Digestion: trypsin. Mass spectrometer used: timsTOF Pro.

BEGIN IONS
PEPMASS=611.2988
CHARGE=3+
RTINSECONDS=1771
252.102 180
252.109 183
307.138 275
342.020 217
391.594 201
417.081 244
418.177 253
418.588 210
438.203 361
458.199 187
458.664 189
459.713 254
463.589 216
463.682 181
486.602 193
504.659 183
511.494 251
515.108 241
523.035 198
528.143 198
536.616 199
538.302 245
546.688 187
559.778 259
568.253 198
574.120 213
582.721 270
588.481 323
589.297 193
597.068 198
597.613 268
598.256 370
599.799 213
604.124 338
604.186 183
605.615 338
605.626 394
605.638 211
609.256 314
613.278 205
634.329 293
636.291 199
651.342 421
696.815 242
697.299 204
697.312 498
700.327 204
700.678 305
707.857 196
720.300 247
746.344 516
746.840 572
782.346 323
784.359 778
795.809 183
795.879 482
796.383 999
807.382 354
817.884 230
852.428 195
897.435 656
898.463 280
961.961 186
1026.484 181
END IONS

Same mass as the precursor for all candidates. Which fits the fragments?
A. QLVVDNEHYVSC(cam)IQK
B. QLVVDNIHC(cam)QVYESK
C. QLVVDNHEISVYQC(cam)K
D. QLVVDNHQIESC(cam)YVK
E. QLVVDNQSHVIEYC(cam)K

Option C.

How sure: 0.99
Ions assigned: {"y2 +C(cam)K": 307.138, "y4 +YQ": 598.256, "y6 +SV": 784.359, "y7 +I": 897.435, "y8 +E": 1026.484, "y11^2 +DNH": 696.815, "y12^2 +V": 746.344, "y13^2 +V": 795.879, "y14^2 +L": 852.428, "y3-NH3": 418.177, "b6-H2O": 651.342, "b8-NH3^2": 459.713, "b10-NH3^2": 559.778, "precursor-NH3^3": 605.626, "y12^2 isotope": 746.840}